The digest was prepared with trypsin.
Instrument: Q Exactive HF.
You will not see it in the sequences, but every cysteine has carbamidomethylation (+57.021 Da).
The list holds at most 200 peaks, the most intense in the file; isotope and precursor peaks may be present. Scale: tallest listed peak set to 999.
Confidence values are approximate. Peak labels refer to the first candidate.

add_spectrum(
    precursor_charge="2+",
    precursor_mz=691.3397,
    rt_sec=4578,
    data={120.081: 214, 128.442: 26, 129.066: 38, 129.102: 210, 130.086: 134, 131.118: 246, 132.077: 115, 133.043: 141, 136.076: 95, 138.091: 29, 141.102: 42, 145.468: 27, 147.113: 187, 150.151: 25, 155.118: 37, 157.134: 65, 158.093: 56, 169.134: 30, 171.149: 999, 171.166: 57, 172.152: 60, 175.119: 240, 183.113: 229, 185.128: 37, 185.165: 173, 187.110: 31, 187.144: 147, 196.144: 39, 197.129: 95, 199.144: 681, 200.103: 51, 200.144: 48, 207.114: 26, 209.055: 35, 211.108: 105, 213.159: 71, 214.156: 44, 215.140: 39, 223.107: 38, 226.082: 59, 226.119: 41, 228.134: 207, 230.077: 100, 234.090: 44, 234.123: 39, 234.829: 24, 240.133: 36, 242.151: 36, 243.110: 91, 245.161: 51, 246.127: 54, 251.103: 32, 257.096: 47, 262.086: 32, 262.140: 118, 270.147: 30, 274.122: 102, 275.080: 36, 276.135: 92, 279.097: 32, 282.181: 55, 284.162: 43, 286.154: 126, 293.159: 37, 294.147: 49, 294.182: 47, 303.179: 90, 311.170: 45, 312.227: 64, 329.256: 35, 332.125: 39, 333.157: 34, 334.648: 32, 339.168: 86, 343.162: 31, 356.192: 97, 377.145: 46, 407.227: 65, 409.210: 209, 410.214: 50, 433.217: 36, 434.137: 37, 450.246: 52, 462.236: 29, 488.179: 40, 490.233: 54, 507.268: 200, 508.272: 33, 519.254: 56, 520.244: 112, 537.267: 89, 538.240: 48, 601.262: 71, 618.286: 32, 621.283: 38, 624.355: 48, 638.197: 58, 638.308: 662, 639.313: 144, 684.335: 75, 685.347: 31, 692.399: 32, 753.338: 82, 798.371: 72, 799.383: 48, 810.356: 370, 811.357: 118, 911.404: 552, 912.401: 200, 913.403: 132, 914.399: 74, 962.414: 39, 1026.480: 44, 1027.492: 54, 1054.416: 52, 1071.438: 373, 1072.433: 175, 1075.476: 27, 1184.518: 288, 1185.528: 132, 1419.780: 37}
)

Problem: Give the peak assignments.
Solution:
120.081  F immonium
129.102  y1-H2O
409.210  y3
228.134  b2
147.113  y1
130.086  y1-NH3
262.140  y2
520.244  y4-NH3
211.108  b2-NH3
356.192  b3
537.267  y4
339.168  b3-NH3
684.335  y5
798.371  y6
519.254  y4-H2O
1027.492  y8 isotope
410.214  y3 isotope
1026.480  y8

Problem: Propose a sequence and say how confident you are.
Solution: LNQLDNFQFDK
Conf.: near certain
Likely co-fragmented peptide: VVLCTGDMGFGAR [z=2] - y1 175.119, b2 199.144, y3 303.179, b3 312.227, y4 450.246, y5 507.268, y6 638.308, y7 753.338, y8 810.356, y9 911.404, y10 1071.438, y11 1184.518